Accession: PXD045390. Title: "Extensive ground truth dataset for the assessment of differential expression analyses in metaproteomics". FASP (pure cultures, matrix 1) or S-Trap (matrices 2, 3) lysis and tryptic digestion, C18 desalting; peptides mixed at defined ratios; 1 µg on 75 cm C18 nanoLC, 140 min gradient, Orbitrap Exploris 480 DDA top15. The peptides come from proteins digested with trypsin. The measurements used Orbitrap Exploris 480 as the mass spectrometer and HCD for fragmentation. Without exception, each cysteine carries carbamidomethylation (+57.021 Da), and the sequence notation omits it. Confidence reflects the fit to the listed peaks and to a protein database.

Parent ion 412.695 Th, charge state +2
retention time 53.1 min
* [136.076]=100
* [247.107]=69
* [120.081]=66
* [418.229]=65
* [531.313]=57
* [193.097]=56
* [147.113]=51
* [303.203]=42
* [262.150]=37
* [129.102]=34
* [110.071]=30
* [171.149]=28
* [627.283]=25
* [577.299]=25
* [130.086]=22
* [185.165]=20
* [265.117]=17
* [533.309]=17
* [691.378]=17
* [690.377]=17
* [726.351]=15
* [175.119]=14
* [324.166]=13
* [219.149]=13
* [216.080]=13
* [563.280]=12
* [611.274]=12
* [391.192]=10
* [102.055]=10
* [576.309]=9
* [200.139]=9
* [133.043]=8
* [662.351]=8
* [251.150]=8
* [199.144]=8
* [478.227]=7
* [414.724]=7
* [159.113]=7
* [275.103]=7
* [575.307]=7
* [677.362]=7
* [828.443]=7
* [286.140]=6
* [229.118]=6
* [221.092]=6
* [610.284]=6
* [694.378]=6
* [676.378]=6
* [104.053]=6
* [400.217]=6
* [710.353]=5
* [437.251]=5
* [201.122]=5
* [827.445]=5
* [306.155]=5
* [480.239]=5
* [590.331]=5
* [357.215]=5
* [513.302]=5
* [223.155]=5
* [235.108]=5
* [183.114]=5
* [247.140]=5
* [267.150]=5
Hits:
1. CMAMALK [80%]
2. none of these [20%]
Observed mass: 823.375 Da
Ions assigned:
  147.113 y1
  533.309 y5
  129.102 y1-H2O
  130.086 y1-NH3
  324.166 y6-NH3(2+)
  133.043 a1
  104.053 M immonium